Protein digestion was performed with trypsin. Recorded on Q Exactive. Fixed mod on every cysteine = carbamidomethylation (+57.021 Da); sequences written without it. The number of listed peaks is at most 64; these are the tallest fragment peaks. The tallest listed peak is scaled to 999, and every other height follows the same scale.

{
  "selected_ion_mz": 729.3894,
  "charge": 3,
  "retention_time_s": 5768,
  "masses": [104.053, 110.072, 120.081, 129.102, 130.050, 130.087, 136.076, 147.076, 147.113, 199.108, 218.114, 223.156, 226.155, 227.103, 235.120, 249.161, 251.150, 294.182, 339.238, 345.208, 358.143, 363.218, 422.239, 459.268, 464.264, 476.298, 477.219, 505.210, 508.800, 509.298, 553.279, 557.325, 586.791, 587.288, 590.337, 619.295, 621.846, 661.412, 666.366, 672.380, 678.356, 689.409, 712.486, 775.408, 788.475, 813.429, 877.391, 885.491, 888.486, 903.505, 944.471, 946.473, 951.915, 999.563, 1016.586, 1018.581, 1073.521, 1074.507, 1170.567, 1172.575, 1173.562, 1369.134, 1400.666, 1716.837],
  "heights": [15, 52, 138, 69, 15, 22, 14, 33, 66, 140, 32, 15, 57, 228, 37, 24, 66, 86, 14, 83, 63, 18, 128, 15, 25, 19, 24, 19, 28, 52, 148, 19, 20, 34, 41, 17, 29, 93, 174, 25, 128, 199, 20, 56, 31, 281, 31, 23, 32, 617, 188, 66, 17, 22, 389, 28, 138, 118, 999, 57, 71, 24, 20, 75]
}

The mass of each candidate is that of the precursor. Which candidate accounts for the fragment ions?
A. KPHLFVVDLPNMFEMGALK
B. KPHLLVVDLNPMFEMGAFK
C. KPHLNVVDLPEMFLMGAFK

C, namely KPHLNVVDLPEMFLMGAFK.

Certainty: 99%
Ions assigned: {"immonium M": 104.053, "immonium H": 110.072, "immonium F": 120.081, "y1-H2O+": 129.102, "y1-NH3+": 130.087, "y1+": 147.113, "PE-CO internal": 199.108, "HL-CO internal": 223.156, "b2+": 226.155, "PE internal": 227.103, "PH internal": 235.120, "HL internal": 251.150, "y2+": 294.182, "b6++": 345.208, "PEM internal": 358.143, "b3+": 363.218, "y4+": 422.239, "b4-NH3+": 459.268, "HLNV internal": 464.264, "b4+": 476.298, "PEMF internal": 505.210, "b9++": 508.800, "y5+": 553.279, "b10++": 557.325, "b5+": 590.337, "b11++": 621.846, "a6+": 661.412, "y6+": 666.366, "b6-NH3+": 672.380, "b12-H2O++": 678.356, "b6+": 689.409, "b7+": 788.475, "y7+": 813.429, "b8-H2O+": 885.491, "b8+": 903.505, "y8+": 944.471, "b9-NH3+": 999.563, "b9+": 1016.586, "y9+": 1073.521, "y10+": 1170.567}